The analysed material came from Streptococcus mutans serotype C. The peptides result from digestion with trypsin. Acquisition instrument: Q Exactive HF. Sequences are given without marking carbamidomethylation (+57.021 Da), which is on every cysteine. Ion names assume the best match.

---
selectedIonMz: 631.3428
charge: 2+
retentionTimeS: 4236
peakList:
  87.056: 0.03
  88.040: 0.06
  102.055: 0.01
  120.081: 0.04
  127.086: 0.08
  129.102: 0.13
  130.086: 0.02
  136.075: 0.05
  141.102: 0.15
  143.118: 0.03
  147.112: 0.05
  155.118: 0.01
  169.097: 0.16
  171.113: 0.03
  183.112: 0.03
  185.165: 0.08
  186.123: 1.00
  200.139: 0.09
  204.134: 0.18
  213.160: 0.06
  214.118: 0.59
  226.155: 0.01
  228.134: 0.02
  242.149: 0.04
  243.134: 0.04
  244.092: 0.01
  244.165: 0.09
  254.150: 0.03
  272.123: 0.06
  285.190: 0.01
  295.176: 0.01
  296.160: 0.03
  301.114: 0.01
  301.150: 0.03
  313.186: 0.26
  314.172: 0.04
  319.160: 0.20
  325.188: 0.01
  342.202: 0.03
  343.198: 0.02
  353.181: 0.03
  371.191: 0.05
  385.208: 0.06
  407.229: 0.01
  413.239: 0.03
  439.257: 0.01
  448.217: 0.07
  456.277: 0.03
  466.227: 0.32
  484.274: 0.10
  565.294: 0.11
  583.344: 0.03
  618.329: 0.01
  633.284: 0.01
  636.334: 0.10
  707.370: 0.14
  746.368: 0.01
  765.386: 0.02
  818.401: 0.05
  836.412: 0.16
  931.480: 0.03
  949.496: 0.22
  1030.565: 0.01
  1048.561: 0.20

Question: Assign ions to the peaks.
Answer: {"147.112": "y1+", "204.134": "y2+", "319.160": "y3+", "466.227": "y4+", "565.294": "y5+", "636.334": "y6+", "707.370": "y7+", "836.412": "y8+", "949.496": "y9+", "1048.561": "y10+", "214.118": "b2+", "313.186": "b3+", "129.102": "y1-H2O+", "130.086": "y1-NH3+", "301.150": "y3-H2O+", "448.217": "y4-H2O+", "618.329": "y6-H2O+", "818.401": "y8-H2O+", "931.480": "y9-H2O+", "295.176": "b3-H2O+", "296.160": "b3-NH3+", "87.056": "a1+", "186.123": "a2+", "285.190": "a3+", "143.118": "int(AV-CO)", "171.113": "int(AV)", "185.165": "int(VL-CO)", "213.160": "int(VL)", "242.149": "int(AAV)", "243.134": "int(LE)", "272.123": "int(EAA)", "314.172": "int(LEA)", "342.202": "int(VLE)", "371.191": "int(EAAV)", "385.208": "int(LEAA)", "413.239": "int(VLEA)", "88.040": "imm D", "102.055": "imm E", "120.081": "imm F"}

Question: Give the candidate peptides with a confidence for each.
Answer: NVVLEAAVFDGK
Confidence: 0.99